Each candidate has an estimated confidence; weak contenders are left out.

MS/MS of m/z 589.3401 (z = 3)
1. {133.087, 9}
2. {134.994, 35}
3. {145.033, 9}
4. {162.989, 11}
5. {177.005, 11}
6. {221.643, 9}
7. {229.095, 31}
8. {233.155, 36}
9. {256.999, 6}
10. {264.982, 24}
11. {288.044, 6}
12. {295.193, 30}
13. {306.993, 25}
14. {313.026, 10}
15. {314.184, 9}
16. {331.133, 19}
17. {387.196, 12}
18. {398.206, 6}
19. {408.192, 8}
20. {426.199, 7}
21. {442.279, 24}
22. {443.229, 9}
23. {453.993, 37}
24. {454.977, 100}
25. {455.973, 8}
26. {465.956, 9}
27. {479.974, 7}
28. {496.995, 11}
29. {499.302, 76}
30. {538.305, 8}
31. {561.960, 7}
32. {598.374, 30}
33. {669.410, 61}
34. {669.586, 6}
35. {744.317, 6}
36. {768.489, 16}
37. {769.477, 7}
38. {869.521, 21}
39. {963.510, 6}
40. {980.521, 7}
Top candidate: GGNLTLGGNLTVAVGPLGR (probable)
Precursor mass error: +7.8 ppm
Share of listed intensity explained: 39%
Backbone bonds with an ion: 8 of 18
From protein: SH3 domain-containing YSC84-like protein 1 (SH3YL1, Q96HL8)
Location: 117-135
Organism: Homo sapiens
Order not fixed by the main ion series: G1-N3, L4-T5, L6-L10, P16-R19
Assignments: 221.643 is y4++, 229.095 is b3+, 426.199 is b5-NH3+, 442.279 is y4+, 443.229 is b5+, 499.302 is y5+, 538.305 is b6-H2O+, 598.374 is y6+, 669.410 is y7+, 768.489 is y8+, 869.521 is y9+, 980.521 is b11-H2O+

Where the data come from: Material from Homo sapiens was analysed. The proteins were cleaved with trypsin. How were the ions fragmented? By HCD.